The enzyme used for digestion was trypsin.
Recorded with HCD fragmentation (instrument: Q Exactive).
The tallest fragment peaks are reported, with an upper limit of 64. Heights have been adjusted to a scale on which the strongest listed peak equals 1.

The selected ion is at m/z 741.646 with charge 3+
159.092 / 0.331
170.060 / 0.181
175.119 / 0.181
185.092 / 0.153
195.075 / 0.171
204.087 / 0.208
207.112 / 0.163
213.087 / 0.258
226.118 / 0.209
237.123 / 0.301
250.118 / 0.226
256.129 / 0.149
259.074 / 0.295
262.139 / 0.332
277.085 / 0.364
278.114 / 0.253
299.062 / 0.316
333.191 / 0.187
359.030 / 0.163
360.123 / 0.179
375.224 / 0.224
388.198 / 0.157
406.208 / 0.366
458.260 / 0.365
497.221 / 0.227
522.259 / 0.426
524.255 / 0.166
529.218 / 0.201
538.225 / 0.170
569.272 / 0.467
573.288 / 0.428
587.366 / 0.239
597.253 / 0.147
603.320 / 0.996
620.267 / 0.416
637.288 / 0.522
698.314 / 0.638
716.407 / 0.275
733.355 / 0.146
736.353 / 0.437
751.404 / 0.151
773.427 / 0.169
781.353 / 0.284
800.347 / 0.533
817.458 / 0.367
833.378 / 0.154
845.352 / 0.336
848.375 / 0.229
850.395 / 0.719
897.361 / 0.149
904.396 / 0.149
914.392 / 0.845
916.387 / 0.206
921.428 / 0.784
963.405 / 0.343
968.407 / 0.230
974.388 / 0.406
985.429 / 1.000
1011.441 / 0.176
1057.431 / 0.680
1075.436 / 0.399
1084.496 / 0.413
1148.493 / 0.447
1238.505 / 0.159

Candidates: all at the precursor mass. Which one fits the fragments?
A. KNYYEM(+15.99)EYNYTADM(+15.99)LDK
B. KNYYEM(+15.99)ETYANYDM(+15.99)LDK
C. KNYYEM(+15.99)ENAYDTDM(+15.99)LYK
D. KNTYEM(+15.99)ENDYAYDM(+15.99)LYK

Answer: B

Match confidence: almost certain
Assigned peaks: 262.139 -> y2 +DK, 375.224 -> y3 +L, 522.259 -> y4 +M(+15.99), 637.288 -> y5 +D, 800.347 -> y6 +Y, 914.392 -> y7 +N, 985.429 -> y8 +A, 1148.493 -> y9 +Y, 406.208 -> b3 +KNY, 569.272 -> b4 +Y, 698.314 -> b5 +E, 845.352 -> b6 +M(+15.99), 974.388 -> b7 +E, 1075.436 -> b8 +T, 538.225 -> b8++, 1238.505 -> b9 +Y, 458.260 -> y4-CH4SO, 573.288 -> y5-CH4SO, 736.353 -> y6-CH4SO, 850.395 -> y7-CH4SO, 897.361 -> y7-NH3, 921.428 -> y8-CH4SO, 968.407 -> y8-NH3, 1084.496 -> y9-CH4SO, 226.118 -> b2-NH3, 388.198 -> b3-H2O, 781.353 -> b6-CH4SO, 1011.441 -> b8-CH4SO, 1057.431 -> b8-H2O, 529.218 -> b8-H2O++, 250.118 -> int(NY-CO), 259.074 -> int(EM(+15.99)-H2O), 277.085 -> int(EM(+15.99)), 278.114 -> int(NY)